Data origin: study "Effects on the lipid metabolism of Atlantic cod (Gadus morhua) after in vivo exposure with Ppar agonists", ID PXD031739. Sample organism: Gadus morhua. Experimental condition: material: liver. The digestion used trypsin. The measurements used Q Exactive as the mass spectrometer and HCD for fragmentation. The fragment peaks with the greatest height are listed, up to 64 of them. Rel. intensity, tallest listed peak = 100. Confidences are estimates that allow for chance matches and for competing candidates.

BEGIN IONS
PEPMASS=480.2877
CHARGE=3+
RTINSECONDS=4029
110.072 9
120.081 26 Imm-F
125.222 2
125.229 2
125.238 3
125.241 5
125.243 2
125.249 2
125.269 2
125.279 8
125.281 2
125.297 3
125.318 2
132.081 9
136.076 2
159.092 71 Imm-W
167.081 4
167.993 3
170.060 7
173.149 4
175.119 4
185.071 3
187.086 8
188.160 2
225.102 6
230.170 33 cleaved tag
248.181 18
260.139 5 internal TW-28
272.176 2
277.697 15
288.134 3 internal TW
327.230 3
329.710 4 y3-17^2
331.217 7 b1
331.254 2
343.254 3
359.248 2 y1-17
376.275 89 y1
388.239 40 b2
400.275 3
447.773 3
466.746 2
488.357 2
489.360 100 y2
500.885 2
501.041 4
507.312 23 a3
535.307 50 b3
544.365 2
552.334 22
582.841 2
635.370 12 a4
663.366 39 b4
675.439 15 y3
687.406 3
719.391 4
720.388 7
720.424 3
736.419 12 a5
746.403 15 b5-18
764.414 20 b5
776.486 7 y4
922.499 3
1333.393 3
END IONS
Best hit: [TMT6plex]-TGFQTWLK[TMT6plex] (very strong, 99%)
Elemental formula: C63[13C]8H109N13[15N]2O16
Precursor error: +1.9 ppm
Share of listed intensity explained: 74%
Bonds covered: 7 of 7
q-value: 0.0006
Species: Gadus morhua
Stretches of unproven order: none